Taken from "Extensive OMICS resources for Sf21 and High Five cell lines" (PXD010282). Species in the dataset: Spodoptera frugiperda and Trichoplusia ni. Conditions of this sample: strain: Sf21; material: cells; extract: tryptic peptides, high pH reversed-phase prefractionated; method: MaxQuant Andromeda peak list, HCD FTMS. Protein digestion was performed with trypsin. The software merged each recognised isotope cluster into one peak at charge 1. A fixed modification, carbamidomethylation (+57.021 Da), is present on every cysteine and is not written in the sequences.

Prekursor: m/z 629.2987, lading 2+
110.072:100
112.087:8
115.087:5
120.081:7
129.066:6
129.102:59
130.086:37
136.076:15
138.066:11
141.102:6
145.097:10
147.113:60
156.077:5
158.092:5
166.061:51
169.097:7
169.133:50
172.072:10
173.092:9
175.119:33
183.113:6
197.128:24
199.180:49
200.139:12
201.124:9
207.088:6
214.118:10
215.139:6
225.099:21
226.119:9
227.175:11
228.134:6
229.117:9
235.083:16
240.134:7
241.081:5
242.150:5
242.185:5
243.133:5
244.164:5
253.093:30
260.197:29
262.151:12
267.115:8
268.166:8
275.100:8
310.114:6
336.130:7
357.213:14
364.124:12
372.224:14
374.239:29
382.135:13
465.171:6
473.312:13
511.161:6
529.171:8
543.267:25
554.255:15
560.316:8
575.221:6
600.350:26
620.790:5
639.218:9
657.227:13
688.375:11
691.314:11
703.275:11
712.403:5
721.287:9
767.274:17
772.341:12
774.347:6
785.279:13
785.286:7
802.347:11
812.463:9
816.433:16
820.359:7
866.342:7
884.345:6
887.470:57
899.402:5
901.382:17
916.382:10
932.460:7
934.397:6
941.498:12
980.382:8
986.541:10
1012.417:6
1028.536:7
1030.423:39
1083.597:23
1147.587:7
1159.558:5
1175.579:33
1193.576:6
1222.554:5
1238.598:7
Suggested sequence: [+27.9949]-HSEM[+15.9949]QQVNLK (0.90)
Monoisotopic mass: 1256.5819 Da
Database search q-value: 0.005
Observed mass: 1256.583 Da
Interpreted peaks:
147.11: y1
260.20: y2
374.24: y3
473.31: y4
166.06: b1
253.09: b2
382.14: b3
529.17: b4
657.23: b5
785.29: b6
129.10: y1-H2O
130.09: y1-NH3
242.19: y2-H2O
357.21: y3-NH3
712.40: y6-NH3
812.46: y7-CH4SO
941.50: y8-CH4SO
1028.54: y9-CH4SO
235.08: b2-H2O
364.12: b3-H2O
465.17: b4-CH4SO
511.16: b4-H2O
639.22: b5-H2O
721.29: b6-CH4SO
767.27: b6-H2O
820.36: b7-CH4SO
866.34: b7-H2O
934.40: b8-CH4SO
980.38: b8-H2O
138.07: a1
225.10: a2
620.79: prec-NH3 2+
110.07: imm H